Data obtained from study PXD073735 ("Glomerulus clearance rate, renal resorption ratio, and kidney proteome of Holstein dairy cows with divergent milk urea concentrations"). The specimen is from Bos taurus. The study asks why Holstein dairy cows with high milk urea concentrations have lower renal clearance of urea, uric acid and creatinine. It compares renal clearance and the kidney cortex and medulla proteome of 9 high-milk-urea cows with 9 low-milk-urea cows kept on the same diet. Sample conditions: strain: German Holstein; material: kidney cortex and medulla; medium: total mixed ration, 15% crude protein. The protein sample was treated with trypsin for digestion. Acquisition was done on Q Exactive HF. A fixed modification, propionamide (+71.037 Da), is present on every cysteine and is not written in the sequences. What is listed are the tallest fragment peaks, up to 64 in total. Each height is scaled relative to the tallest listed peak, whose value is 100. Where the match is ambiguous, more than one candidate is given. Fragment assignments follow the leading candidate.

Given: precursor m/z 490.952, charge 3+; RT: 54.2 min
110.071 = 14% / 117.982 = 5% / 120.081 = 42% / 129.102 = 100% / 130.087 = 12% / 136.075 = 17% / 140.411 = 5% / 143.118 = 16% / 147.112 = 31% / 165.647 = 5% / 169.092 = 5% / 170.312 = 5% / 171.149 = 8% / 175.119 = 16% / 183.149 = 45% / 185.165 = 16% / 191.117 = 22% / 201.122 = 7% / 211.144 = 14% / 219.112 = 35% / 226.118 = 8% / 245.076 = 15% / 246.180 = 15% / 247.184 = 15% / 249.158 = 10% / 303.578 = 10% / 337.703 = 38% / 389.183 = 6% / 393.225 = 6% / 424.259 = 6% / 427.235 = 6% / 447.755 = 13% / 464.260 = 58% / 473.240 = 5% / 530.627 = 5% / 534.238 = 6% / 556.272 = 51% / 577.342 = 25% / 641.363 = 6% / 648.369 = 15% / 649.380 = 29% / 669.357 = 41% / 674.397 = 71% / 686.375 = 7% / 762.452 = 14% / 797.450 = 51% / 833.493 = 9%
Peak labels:
| m/z | ion |
|---|---|
| 120.08 | immonium F |
| 175.12 | y1 |
| 183.15 | internal PI-CO |
| 191.12 | internal AF-CO |
| 211.14 | internal PI |
| 219.11 | internal AF |
| 337.70 | y6++ |
| 393.23 | y3 |
| 447.76 | b7++ |
| 464.26 | y4 |
| 556.27 | b4 |
| 577.34 | y5 |
| 641.36 | a5 |
| 669.36 | b5 |
| 674.40 | y6 |
| 797.45 | b6 |
Top hit: (fo)-LREELKPIAFAR
Certainty: probable
Mods: formylation on the N-terminus | Chemical formula: C67H111N19O18 | Theoretical neutral mass: 1469.8354 Da | Intensity explained: 56% | Protein match: Lipoamide acyltransferase component of branched-chain alpha-keto acid dehydrogenase complex, mitochondrial (DBT, P11181) | Precursor neutral mass: 1469.834 Da